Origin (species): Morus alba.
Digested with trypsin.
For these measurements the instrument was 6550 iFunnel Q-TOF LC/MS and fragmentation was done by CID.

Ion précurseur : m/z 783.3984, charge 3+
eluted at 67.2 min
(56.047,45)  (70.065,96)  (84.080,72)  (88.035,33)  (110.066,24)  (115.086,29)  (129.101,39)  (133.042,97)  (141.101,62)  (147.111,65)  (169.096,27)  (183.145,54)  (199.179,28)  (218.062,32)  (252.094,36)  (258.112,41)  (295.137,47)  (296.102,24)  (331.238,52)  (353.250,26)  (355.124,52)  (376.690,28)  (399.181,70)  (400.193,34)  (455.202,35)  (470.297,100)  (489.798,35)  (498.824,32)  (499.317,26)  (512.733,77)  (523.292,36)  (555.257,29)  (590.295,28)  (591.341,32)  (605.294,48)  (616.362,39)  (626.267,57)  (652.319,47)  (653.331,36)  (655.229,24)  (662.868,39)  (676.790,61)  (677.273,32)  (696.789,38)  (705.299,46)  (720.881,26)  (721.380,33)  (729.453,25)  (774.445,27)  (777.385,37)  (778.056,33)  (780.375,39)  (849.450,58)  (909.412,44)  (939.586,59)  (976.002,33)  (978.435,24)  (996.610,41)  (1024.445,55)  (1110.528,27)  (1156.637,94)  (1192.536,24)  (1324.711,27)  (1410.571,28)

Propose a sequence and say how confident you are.
FHNPGVQEDPAC(+57.02)GPLIDAVAIK
Confidence in the match: 0.99

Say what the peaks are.
y_1+ (147.11), y_3+ (331.24), y_6+ (616.36), y_7+ (729.45), y_9+ (939.59), y_9++ (470.30), y_10+ (996.61), y_11+ (1156.64), y_13+ (1324.71), y_13++ (662.87), b_3+ (399.18), b_6+ (652.32), b_7+ (780.38), b_8+ (909.41), b_9+ (1024.45), b_9++ (512.73), b_11+ (1192.54), b_12++ (676.79), b_13++ (705.30), y_1-H2O+ (129.10), y_10-H2O++ (489.80), b_13-NH3++ (696.79), parent-H2O+++ (777.39), int PA-CO (141.10), int PA (169.10), immonium P (70.07), immonium K-NH3 (84.08), immonium C(cam) (133.04)